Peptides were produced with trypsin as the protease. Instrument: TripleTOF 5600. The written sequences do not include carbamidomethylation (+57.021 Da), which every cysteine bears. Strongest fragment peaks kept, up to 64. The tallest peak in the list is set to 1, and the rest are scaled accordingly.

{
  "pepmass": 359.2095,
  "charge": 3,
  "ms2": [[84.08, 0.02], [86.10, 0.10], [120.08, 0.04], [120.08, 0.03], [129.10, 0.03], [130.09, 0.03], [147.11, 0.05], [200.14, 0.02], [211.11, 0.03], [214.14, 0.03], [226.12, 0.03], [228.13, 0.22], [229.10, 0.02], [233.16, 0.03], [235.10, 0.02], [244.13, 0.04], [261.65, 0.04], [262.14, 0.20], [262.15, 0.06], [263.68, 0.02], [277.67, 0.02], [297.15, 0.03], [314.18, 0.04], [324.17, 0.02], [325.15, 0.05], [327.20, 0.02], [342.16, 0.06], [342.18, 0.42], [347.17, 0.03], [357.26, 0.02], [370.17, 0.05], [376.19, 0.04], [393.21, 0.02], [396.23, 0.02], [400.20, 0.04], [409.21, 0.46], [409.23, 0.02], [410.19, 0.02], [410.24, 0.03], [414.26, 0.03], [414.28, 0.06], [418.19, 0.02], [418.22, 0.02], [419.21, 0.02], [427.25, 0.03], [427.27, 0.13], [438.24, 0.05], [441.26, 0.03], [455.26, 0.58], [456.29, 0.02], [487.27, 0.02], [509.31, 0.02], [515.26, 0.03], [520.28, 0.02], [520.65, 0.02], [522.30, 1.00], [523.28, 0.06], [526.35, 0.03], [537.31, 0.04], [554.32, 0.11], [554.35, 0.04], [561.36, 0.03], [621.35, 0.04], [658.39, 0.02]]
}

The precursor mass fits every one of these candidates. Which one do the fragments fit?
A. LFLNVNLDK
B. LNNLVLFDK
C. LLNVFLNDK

(B)

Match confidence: very strong, 99%
Ion assignments: y4 = 522.30 | b4 = 455.26 | y3 = 409.21 | b3 = 342.18 | b2 = 228.13 | y2 = 262.14 | b5 = 554.32 | immonium L/I = 86.10 | b4-NH3 = 438.24 | b3-NH3 = 325.15 | y1 = 147.11 | y5 = 621.35 | y4(2+) = 261.65 | b5-NH3 = 537.31 | immonium F = 120.08 | y2-H2O = 244.13 | a3 = 314.18 | y1-NH3 = 130.09 | y1-H2O = 129.10 | b2-NH3 = 211.11 | immonium K-NH3 = 84.08 | b3-H2O = 324.17